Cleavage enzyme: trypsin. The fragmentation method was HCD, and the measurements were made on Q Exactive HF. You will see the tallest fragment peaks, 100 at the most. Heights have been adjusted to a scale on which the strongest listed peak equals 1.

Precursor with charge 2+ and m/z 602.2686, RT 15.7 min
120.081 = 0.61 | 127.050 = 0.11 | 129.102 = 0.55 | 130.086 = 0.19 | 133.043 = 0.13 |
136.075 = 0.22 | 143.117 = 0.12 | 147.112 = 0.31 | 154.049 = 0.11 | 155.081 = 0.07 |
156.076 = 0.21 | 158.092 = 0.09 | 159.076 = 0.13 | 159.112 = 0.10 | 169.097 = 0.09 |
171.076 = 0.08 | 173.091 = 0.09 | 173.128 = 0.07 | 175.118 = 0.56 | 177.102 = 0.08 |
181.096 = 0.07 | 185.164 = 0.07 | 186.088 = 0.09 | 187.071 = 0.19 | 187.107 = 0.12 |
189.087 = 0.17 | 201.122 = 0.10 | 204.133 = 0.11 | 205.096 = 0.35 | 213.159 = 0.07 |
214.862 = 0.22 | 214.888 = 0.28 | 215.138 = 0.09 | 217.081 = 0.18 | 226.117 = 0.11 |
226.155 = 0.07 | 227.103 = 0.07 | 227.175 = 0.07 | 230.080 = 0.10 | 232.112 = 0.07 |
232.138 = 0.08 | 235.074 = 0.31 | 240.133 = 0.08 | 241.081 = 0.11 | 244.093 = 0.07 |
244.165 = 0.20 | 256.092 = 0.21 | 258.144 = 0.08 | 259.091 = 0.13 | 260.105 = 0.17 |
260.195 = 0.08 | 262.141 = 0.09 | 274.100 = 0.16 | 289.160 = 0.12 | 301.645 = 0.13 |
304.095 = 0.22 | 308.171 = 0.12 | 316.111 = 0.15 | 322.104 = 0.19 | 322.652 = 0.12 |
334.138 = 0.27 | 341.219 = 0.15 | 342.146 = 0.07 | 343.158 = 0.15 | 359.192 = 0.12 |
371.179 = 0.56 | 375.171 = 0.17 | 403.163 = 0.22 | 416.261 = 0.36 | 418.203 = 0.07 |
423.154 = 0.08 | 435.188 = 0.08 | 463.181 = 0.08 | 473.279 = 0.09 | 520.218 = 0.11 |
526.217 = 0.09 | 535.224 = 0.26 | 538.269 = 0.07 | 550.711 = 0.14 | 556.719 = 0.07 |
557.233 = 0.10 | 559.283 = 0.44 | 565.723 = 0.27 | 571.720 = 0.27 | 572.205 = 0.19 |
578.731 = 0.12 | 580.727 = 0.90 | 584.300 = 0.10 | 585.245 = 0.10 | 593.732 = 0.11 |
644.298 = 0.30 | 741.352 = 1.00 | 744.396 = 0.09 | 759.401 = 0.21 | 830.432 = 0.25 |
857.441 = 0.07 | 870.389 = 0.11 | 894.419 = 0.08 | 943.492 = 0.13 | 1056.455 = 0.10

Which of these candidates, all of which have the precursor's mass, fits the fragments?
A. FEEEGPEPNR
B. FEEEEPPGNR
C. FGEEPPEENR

C
Ion types: b and y; matched: 3 for A, 3 for B and 12 for C.

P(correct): 99%
Marked peaks: y1 = 175.12, y2 = 289.16, y3 = 418.20, y5 = 644.30, y5++ = 322.65, y6 = 741.35, y6++ = 371.18, y7 = 870.39, y9 = 1056.46, b2 = 205.10, b3 = 334.14, b4 = 463.18, y1-NH3 = 158.09, y9-NH3++ = 520.22, a2 = 177.10, a4 = 435.19, GEE internal = 316.11, imm. F = 120.08